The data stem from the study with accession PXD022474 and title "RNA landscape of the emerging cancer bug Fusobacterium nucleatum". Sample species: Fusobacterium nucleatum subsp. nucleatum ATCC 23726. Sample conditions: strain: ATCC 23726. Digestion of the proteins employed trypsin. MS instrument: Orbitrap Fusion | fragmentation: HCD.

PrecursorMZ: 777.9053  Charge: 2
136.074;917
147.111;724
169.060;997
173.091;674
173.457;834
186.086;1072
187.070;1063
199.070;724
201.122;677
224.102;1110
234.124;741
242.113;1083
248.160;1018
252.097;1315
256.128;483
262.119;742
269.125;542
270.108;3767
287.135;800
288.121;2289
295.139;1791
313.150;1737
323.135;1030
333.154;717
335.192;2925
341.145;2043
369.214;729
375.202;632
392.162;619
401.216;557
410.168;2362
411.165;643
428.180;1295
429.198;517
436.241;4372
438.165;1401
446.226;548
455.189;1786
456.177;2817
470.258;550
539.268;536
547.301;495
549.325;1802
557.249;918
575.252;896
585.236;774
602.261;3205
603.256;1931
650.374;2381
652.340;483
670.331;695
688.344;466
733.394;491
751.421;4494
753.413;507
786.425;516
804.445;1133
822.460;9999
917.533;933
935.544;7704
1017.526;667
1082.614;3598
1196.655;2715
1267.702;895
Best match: EGTANFLATTLTSTK (confident)
Modified residues: none | Monoisotopic mass: 1553.7937 Da | Precursor error: +1.5 ppm | Intensity explained: 69% | Cleavages seen: 13 of 14 | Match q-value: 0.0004 | Species: Fusobacterium nucleatum | Order taken from the database: E1-G2
Interpreted peaks:
136.074;917 = ?
147.111;724 = y1
169.060;997 = b2-H2O
173.091;674 = int. TA
173.457;834 = ?
186.086;1072 = int. AN
187.070;1063 = b2
199.070;724 = ?
201.122;677 = ?
224.102;1110 = ?
234.124;741 = int. NF-CO
242.113;1083 = ?
248.160;1018 = y2
252.097;1315 = ?
256.128;483 = ?
262.119;742 = int. NF
269.125;542 = int. TAN-H2O
270.108;3767 = b3-H2O
287.135;800 = int. TAN
288.121;2289 = b3
295.139;1791 = ?
313.150;1737 = ?
323.135;1030 = ?
333.154;717 = int. ANF
335.192;2925 = y3
341.145;2043 = b4-H2O
369.214;729 = ?
375.202;632 = int. NFL
392.162;619 = ?
401.216;557 = ?
410.168;2362 = ?
411.165;643 = ?
428.180;1295 = ?
429.198;517 = ?
436.241;4372 = y4
438.165;1401 = ?
446.226;548 = ?
455.189;1786 = b5-H2O
456.177;2817 = b5-NH3
470.258;550 = ?
539.268;536 = ?
547.301;495 = ?
549.325;1802 = y5
557.249;918 = ?
575.252;896 = ?
585.236;774 = ?
602.261;3205 = b6-H2O
603.256;1931 = ?
650.374;2381 = y6
652.340;483 = ?
670.331;695 = ?
688.344;466 = ?
733.394;491 = ?
751.421;4494 = y7
753.413;507 = ?
786.425;516 = ?
804.445;1133 = y8-H2O
822.460;9999 = y8
917.533;933 = y9-H2O
935.544;7704 = y9
1017.526;667 = ?
1082.614;3598 = y10
1196.655;2715 = y11
1267.702;895 = y12